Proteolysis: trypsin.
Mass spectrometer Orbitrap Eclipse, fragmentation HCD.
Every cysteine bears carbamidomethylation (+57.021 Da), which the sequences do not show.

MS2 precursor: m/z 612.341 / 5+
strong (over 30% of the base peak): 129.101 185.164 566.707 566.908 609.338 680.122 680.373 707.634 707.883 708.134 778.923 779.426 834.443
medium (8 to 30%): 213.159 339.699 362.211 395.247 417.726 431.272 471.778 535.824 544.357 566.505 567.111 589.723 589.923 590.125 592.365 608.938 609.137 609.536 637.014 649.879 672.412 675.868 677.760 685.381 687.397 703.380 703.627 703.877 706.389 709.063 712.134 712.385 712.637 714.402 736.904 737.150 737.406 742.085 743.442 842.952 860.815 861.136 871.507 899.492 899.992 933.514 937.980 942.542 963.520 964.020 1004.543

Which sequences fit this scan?
1. LVQHDLQVAKQLQEEDLKAQAQLQKR (0.99)

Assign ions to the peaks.
431.272 y3
544.357 y4
672.412 y5
743.442 y6
871.507 y7
942.542 y8
471.778 y8^2
535.824 y9^2
592.365 y10^2
395.247 y10^3
649.879 y11^2
714.402 y12^2
778.923 y13^2
842.952 y14^2
899.492 y15^2
963.520 y16^2
685.381 y17^3
709.063 y18^3
742.085 y19^3
860.815 y22^3
589.723 y25^5
213.159 b2
706.389 b6
834.443 b7
417.726 b7^2
933.514 b8
1004.543 b9
687.397 b12^2
937.980 b16^2
185.164 a2
608.938 parent-17^5
589.923 y25^5 M+1
590.125 y25^5 M+2
609.137 parent-17^5 M+1
609.338 parent-17^5 M+2
609.536 parent-17^5 M+3
779.426 y13^2 M+1
899.992 y15^2 M+1
964.020 y16^2 M+1